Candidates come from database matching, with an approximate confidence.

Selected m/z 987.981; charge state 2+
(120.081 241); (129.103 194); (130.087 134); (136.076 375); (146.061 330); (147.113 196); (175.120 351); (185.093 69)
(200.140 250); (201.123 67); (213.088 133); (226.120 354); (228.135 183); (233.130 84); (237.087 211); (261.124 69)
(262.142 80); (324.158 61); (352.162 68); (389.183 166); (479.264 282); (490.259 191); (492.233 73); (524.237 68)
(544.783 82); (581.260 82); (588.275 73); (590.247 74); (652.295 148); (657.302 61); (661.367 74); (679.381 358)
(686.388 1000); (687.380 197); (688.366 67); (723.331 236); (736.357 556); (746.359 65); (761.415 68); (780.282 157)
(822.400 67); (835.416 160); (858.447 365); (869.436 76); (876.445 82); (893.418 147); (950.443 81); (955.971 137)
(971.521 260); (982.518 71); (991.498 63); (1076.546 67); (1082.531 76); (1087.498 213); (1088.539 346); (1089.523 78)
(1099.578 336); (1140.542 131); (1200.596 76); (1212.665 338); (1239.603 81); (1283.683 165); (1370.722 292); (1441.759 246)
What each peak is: 147.113 is y1 +K | 262.142 is y2 +D | 492.233 is y4 +TE | 736.357 is y6 +PF | 835.416 is y7 +V | 950.443 is y8 +D | 1087.498 is y9 +H | 1200.596 is y10 +L | 228.135 is b2 +NI | 1140.542 is b10 | 1239.603 is b11 +V | 129.103 is y1-H2O | 130.087 is y1-NH3 | 1076.546 is b10-CH4SO | 200.140 is a2 | 352.162 is int. HDV | 479.264 is int. ILHD | 590.247 is int. PFTED | 120.081 is imm. F
Candidate: NIDATM(ox)ILHDVPFTEDK
Confidence in the match: 0.99
Runners-up: n/a
Elemental formula: C86H135N21O30S
Backbone bonds with an ion: 9 of 16
Neutral mass: 1973.947 Da
Residues whose order the peaks leave open: N1-I2, D3-I7, P12-F13, T14-E15

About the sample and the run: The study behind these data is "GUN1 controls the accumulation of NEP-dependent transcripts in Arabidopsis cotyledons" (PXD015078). The specimen is from Arabidopsis thaliana. Sample conditions: strain: Col-0; genotype: wild type; material: seedlings (cotyledons); treatment: none (no lincomycin); time: 6 days after sowing; extract: soluble protein fraction. Cleaved with trypsin. Note that the instrument was Q Exactive.